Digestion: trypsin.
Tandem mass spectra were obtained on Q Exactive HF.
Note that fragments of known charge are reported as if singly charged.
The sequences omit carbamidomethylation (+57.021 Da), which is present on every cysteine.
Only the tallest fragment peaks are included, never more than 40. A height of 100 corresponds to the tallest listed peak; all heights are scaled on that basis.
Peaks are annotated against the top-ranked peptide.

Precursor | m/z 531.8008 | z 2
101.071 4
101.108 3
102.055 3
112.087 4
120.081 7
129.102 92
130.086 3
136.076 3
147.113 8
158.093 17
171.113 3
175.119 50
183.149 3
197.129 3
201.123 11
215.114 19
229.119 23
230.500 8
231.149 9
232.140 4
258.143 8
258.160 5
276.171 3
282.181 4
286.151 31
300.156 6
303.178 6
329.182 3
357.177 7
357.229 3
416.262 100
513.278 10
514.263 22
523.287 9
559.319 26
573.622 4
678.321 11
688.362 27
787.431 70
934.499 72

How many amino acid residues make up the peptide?
Number of residues: 9.

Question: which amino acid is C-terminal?
Arginine, symbol R.

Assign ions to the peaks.
mz,ion
175.119,y1 +R
559.319,y5
688.362,y6 +E
787.431,y7 +V
934.499,y8 +F
276.171,b2 +KF
158.093,y1-NH3
258.160,b2-H2O
357.229,b3-H2O
101.108,a1
523.287,p-NH3++
201.123,VE-CO internal
229.119,VE internal
102.055,imm. E
112.087,imm. R-NH3
120.081,imm. F

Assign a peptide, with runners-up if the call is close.
KFVEGEVVR 99%

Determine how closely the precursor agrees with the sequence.
The m/z calculates to 531.8007, so the error is +0.1 ppm.

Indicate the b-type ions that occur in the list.
b2.

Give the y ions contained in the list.
y1, y5, y6, y7 and y8.